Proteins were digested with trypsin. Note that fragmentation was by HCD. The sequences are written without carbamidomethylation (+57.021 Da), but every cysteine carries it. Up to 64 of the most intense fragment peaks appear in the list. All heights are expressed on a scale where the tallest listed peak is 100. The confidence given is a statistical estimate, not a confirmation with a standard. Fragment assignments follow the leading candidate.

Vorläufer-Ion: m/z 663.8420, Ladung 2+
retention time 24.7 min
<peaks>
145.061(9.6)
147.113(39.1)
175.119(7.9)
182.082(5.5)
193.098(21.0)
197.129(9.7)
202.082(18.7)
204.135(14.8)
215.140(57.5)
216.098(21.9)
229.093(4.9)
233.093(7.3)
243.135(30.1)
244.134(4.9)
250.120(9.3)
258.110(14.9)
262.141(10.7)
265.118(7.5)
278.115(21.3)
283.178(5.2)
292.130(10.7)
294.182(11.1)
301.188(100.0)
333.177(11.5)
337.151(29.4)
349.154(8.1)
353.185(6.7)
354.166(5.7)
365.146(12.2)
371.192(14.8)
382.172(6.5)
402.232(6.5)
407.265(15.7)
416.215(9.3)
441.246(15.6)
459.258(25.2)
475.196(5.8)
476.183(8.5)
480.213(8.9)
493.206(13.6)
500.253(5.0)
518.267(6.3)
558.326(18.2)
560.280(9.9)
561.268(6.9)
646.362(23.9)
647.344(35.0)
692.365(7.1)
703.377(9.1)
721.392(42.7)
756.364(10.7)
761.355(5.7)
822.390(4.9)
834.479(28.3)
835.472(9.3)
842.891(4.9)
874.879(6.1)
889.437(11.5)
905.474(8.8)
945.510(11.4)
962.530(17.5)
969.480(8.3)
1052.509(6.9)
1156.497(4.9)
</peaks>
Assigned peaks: y3 301.188; y7 721.392; y1 147.113; a4 337.151; y8 834.479; y5 459.258; internal GGY 278.115; b3 202.082; y6 558.326; y9 962.530; y5-H2O 441.246; y2 204.135; b5 493.206; b4 365.146; y9-NH3 945.510; internal YQ 292.130; b2 145.061; y7-H2O 703.377; b5-NH3 476.183; internal GYQ 349.154; y4 402.232; b5-H2O 475.196; y3-H2O 283.178
Top hit: SGGYQIYVGTPGK
Posterior probability: 0.99
Runners-up: none found
Modified residues: none | Molecular formula: C60H91N15O19 | Calculated monoisotopic mass: 1325.6616 Da | Mass error: +5.9 ppm | Explained intensity: 50% | Observed mass: 1325.669 Da | Stretches of unproven order: S1-G2
Probable co-eluting peptide: LEYNYNSHNVYIM[Oxidation]ADK/3 at m/z 663.97, with b2 243.135; y2 262.141; y3 333.177; y4 480.213; y6 756.364; y8 969.480